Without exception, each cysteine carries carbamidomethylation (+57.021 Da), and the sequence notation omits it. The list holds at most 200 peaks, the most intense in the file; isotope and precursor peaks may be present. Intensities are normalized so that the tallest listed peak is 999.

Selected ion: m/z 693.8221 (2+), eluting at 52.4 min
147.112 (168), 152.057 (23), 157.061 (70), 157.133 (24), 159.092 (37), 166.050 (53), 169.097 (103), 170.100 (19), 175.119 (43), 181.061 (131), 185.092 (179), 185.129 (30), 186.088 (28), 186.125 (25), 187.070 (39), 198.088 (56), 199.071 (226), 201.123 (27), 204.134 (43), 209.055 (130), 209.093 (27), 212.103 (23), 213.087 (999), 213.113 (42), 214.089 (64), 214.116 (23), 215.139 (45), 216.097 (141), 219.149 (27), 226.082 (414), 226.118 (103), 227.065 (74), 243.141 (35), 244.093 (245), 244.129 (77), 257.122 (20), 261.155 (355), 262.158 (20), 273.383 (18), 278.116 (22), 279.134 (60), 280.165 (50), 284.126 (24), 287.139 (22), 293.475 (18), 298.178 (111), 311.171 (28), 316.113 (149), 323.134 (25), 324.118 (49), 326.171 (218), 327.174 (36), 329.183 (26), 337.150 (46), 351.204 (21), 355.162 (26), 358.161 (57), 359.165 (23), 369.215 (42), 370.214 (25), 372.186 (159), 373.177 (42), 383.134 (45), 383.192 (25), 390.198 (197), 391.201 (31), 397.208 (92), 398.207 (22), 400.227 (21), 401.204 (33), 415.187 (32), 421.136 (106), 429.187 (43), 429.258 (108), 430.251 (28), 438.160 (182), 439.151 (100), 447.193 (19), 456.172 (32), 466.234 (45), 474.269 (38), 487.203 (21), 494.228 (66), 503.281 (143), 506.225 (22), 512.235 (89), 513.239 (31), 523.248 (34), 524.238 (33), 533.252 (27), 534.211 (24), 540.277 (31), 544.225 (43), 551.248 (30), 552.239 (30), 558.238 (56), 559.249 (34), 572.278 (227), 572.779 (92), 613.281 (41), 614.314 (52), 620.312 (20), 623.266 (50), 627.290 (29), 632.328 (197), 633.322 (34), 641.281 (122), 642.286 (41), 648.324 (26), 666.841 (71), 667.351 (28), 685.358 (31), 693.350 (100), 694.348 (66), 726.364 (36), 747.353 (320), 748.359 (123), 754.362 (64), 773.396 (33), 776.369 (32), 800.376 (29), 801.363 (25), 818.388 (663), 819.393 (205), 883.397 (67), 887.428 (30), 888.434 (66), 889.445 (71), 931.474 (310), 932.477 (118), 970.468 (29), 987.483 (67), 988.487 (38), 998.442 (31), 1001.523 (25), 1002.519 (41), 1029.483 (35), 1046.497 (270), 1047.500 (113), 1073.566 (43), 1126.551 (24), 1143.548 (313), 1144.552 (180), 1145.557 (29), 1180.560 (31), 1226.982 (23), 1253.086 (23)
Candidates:
* ENPDIADEIENK (0.99)
Molecular formula: C57H91N15O25; Calculated monoisotopic mass: 1385.6311 Da; Error: -1.0 ppm; Intensity explained: 65%; Bonds covered: 10 of 11; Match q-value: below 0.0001; From protein: Protein RecA (recA, Q1LR74); Position in protein: 320-331; Organism: Cupriavidus metallidurans
Peaks accounted for:
147.112 → y1
157.133 → internal IA-CO
185.092 → internal PD-CO
185.129 → internal IA
187.070 → internal AD
212.103 → internal NP
213.087 → internal PD
214.089 → internal PD isotope
216.097 → a2
226.082 → b2-H2O
227.065 → b2-NH3
244.093 → b2
244.129 → y2-NH3
261.155 → y2
262.158 → y2 isotope
316.113 → internal ADE
323.134 → b3-H2O
324.118 → b3-NH3
326.171 → internal PDI
327.174 → internal PDI isotope
358.161 → internal DEI
359.165 → internal DEI isotope
372.186 → y3-H2O
390.198 → y3
391.201 → y3 isotope
397.208 → internal PDIA
438.160 → b4-H2O
439.151 → b4-NH3
456.172 → b4
466.234 → y8 2+
487.203 → internal DEIE
503.281 → y4
512.235 → internal PDIAD
513.239 → internal PDIAD isotope
551.248 → b5-H2O
572.278 → y10 2+
572.779 → y10 2+ isotope
614.314 → y5-H2O
623.266 → b6-NH3
632.328 → y5
747.353 → y6
748.359 → y6 isotope
800.376 → y7-H2O
801.363 → y7-NH3
818.388 → y7
819.393 → y7 isotope
931.474 → y8
932.477 → y8 isotope
1029.483 → y9-NH3
1046.497 → y9
1047.500 → y9 isotope
1143.548 → y10
1144.552 → y10 isotope
1145.557 → y10 2nd isotope

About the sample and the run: The sample was sourced from Cupriavidus metallidurans CH34. The sample: medium: Tris-buffered mineral salt medium with sodium gluconate. Peptides were generated by digestion with trypsin. Mass spectrometer: Orbitrap Exploris 480. Fragmentation method: HCD.